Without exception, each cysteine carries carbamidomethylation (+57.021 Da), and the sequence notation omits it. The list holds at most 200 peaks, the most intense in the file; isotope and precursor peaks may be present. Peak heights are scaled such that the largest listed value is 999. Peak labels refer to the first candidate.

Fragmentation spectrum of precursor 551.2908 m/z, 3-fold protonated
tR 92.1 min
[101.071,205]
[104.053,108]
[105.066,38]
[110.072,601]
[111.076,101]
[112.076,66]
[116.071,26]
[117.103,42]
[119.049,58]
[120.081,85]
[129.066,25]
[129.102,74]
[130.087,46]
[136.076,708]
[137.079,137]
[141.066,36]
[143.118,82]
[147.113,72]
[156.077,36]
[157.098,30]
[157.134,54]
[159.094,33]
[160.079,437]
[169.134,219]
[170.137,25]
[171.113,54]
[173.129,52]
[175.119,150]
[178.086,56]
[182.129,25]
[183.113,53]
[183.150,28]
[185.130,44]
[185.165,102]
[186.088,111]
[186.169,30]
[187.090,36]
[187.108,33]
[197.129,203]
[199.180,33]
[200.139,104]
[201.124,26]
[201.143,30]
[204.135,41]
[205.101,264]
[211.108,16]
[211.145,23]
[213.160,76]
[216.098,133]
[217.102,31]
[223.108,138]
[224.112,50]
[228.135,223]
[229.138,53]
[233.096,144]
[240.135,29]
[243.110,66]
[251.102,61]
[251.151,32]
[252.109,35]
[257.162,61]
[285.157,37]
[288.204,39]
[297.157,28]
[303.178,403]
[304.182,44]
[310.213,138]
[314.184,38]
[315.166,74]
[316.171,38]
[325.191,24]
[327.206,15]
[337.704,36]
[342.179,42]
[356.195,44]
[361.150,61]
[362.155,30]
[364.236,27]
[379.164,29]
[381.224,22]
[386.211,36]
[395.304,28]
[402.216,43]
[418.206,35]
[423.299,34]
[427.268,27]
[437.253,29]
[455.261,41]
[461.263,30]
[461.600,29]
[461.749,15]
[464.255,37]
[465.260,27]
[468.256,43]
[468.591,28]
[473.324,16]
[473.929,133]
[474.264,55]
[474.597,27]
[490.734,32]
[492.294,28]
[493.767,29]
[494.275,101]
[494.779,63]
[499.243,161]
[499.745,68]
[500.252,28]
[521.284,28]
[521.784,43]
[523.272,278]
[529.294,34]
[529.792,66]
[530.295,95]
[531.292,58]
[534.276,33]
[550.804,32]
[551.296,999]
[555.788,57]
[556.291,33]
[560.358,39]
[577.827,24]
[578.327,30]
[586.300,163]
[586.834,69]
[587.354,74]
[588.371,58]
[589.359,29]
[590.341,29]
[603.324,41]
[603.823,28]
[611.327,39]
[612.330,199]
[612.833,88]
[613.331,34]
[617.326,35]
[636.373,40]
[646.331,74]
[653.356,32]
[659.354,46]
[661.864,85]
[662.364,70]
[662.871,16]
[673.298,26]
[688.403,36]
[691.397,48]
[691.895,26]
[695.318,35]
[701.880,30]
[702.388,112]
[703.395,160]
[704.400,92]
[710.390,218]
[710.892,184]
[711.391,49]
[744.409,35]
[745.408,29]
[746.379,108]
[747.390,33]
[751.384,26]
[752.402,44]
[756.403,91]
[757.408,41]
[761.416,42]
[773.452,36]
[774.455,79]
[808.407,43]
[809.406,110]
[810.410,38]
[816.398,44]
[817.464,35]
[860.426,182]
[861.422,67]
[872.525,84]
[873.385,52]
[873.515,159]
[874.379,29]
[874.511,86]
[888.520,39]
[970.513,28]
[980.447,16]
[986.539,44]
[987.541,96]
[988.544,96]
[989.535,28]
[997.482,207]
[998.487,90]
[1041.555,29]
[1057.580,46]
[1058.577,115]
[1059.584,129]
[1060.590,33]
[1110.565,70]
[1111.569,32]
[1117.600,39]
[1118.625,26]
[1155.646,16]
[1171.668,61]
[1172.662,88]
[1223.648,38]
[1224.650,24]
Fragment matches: 175.119 -> y(1), 303.178 -> y(2), 418.206 -> y(3), 659.354 -> y(5), 746.379 -> y(6), 860.426 -> y(7), 997.482 -> y(8), 499.243 -> y(8)²⁺, 1110.565 -> y(9), 555.788 -> y(9)²⁺, 1223.648 -> y(10), 612.330 -> y(10)²⁺, 661.864 -> y(11)²⁺, 710.390 -> y(12)²⁺, 473.929 -> y(12)³⁺, 233.096 -> b(2), 980.447 -> y(8)-NH3, 490.734 -> y(8)-NH3²⁺, 603.324 -> y(10)-H2O²⁺, 653.356 -> y(11)-NH3²⁺, 701.880 -> y(12)-NH3²⁺, 752.402 -> y(13)-NH3²⁺, 205.101 -> a(2), 551.296 -> precursor³⁺, 310.213 -> int PVL, 364.236 -> int LLH, 423.299 -> int PVLL, 560.358 -> int PVLLH, 101.071 -> immonium Q, 104.053 -> immonium M, 110.072 -> immonium H, 111.076 -> immonium H iso1, 304.182 -> y(2) iso1, 474.264 -> y(12)³⁺ iso1, 474.597 -> y(12)³⁺ iso2, 499.745 -> y(8)²⁺ iso1, 556.291 -> y(9)²⁺ iso1, 603.823 -> y(10)-H2O²⁺ iso1, 612.833 -> y(10)²⁺ iso1, 613.331 -> y(10)²⁺ iso2, 662.364 -> y(11)²⁺ iso1, 662.871 -> y(11)²⁺ iso2, 710.892 -> y(12)²⁺ iso1, 711.391 -> y(12)²⁺ iso2, 861.422 -> y(7) iso1, 998.487 -> y(8) iso1, 1111.569 -> y(9) iso1, 1224.650 -> y(10) iso1
Possible sequences:
1) MTPVLLHNSQLDQR 99%
Calculated mass: 1650.8512 Da
Precursor mass error: -0.4 ppm
Matched intensity: 38%
Backbone bonds with an ion: 11 of 13
Species: Gallus gallus
Measured neutral mass: 1650.851 Da

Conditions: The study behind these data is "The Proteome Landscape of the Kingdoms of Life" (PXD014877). Recorded for this sample: organism: Gallus gallus; fraction: high-pH fraction 7. Cleaved with trypsin. Run on Q Exactive, fragmented with HCD.